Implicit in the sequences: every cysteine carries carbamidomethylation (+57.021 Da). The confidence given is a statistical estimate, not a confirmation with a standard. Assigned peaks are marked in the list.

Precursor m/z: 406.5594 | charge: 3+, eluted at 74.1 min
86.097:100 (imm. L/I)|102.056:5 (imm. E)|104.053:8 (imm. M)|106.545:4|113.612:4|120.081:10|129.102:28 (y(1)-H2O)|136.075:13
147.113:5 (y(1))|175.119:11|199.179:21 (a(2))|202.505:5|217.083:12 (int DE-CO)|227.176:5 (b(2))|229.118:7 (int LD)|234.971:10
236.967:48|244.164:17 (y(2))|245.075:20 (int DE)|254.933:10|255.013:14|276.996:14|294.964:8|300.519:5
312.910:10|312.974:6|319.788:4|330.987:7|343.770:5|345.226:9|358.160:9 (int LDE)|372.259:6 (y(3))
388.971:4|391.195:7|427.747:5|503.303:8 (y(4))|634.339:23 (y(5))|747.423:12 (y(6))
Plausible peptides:
  LLDEIMMKPK (confidence 0.99)
Modifications: none | Elemental formula: C54H96N12O15S2 | Precursor mass error: +0.3 ppm | Explained intensity: 57% | Cleavages seen: 7 of 9 | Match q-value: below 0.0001 | Observed mass: 1216.656 Da

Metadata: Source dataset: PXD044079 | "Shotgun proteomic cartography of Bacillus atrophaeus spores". Source organism: Bacillus atrophaeus ATCC 9372. The peptides come from proteins digested with trypsin. Spectrometer: Q Exactive HF.